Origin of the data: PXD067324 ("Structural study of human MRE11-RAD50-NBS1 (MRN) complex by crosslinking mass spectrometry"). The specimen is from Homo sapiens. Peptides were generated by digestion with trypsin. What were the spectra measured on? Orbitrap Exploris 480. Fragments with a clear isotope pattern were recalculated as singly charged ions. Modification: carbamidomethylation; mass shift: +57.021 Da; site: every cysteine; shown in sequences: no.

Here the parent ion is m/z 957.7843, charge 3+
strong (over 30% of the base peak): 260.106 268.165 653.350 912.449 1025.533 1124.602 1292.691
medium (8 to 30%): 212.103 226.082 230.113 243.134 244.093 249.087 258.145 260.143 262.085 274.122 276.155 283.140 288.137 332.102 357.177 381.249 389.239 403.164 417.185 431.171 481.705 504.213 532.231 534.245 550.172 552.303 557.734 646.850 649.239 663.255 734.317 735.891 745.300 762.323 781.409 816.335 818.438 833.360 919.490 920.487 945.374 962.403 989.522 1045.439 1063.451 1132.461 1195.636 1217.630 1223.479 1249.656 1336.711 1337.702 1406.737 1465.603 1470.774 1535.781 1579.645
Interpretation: VCGNW[Dioxidation]LAETCLENPAVIMQTYLEK - 0.90
Modified residues: dioxidation on W5
Error: +0.8 ppm
Cleavages seen: 20 of 23
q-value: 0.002
Protein match: Serine-protein kinase ATM (ATM, Q13315)
Organism: Homo sapiens
Stretches of unproven order: V1-C2, G3-N4, E23-K24
Matched peaks: 276.16 y2, 389.24 y3, 552.30 y4, 653.35 y5, 781.41 y6, 912.45 y7, 1025.53 y8, 1124.60 y9, 1195.64 y10, 1292.69 y11, 646.85 y11²⁺, 1406.74 y12, 1535.78 y13, 260.11 b2, 431.17 b4, 649.24 b5, 762.32 b6, 833.36 b7, 962.40 b8, 1063.45 b9, 1223.48 b10, 1465.60 b12, 1579.65 b13, 258.15 y2-H2O, 745.30 b6-NH3, 816.34 b7-NH3, 945.37 b8-NH3, 1045.44 b9-H2O, 212.10 NP internal, 226.08 EN-H2O internal, 230.11 QT internal, 243.13 LE internal, 244.09 EN internal, 262.09 TC internal, 268.17 PAV internal, 274.12 CL internal, 283.14 NPA internal, 332.10 CGN internal, 357.18 LEN internal, 381.25 PAVI internal, 403.16 CLE internal, 504.21 ETCL internal, 550.17 CGNW[Dioxidation] internal